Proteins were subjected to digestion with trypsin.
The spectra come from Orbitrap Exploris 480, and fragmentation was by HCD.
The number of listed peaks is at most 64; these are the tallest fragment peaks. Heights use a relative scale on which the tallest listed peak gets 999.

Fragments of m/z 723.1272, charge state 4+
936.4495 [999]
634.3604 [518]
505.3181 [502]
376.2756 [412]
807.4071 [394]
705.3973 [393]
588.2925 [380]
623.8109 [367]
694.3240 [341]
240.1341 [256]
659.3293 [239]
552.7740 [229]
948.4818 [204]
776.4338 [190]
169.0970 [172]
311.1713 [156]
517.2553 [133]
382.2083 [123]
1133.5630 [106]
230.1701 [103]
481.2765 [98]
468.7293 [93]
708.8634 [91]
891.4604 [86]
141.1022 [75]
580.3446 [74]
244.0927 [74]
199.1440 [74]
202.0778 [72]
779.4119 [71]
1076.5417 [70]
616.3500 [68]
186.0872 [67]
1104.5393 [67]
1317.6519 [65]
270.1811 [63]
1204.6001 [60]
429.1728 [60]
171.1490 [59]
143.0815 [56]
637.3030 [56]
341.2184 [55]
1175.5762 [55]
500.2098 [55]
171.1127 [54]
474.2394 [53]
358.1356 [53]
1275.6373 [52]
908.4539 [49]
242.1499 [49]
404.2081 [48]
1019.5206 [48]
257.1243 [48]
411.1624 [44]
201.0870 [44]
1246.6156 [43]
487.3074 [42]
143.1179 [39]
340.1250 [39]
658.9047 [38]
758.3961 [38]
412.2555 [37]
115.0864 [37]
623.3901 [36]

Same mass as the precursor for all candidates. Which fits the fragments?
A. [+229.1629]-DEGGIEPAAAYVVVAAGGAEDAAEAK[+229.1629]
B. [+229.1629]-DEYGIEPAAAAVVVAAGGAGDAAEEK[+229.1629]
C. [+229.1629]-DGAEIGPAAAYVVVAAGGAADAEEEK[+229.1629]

B
Matched b and y ions by option: 3 for A, 21 for B and 4 for C.

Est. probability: 0.99
Peak labels:
376.28	y1
505.32	y2
634.36	y3
705.40	y4
776.43	y5
891.46	y6
948.48	y7
1019.52	y8
1076.54	y9
1133.56	y10
1204.60	y11
1275.64	y12
474.24	b2
637.30	b3
694.32	b4
807.41	b5
936.45	b6
1104.54	b8
1175.58	b9
1246.62	b10
1317.65	b11
487.31	y2-18
616.35	y3-18
779.41	a5
908.45	a6
115.09	AA-28 internal
141.10	PA-28 internal
143.08	AA internal
143.12	GI-28 internal
169.10	PA internal
171.11	GI internal
171.15	VV-28 internal
186.09	AGG internal
199.14	VV internal
201.09	AE internal
240.13	PAA internal
242.15	AAV internal
244.09	AGD internal
257.12	AAGG internal
270.18	AVV internal
311.17	PAAA internal
341.22	AAVV internal
382.21	PAAAA internal
481.28	PAAAAV internal
230.17	whole tag